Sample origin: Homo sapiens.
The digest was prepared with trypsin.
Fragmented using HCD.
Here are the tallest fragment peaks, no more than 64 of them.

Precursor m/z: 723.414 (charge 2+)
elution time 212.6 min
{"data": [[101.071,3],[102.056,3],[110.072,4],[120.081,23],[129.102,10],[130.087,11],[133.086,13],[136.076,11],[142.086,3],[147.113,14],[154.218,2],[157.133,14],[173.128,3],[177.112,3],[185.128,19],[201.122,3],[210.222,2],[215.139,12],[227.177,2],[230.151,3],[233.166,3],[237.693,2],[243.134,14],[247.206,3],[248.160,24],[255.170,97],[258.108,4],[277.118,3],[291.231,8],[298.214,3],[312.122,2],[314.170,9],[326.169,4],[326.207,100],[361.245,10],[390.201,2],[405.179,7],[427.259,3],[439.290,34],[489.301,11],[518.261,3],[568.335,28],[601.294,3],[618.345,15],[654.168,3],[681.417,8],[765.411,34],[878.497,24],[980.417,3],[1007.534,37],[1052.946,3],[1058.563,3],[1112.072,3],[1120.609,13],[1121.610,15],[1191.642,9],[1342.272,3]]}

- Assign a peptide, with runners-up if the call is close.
  * [+42.0106]-VLALELFEQITK - 0.99

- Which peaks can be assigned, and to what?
  y1	147.113
y2	248.160
y3	361.245
y4	489.301
y5	618.345
y6	765.411
y7	878.497
y8	1007.534
y9	1120.609
b1	142.086
b2	255.170
b3	326.207
b4	439.290
b5	568.335
b6	681.417
y1-H2O	129.102
y1-NH3	130.087
y2-H2O	230.151
a2	227.177
a3	298.214
internal LA-CO	157.133
internal LA	185.128
internal IT	215.139
internal LE	243.134
internal EQ	258.108
internal FE	277.118
internal ALE	314.170
internal ELF	390.201
internal FEQ	405.179
internal LFEQ	518.261
immonium Q	101.071
immonium E	102.056
immonium F	120.081
y9 M+1	1121.610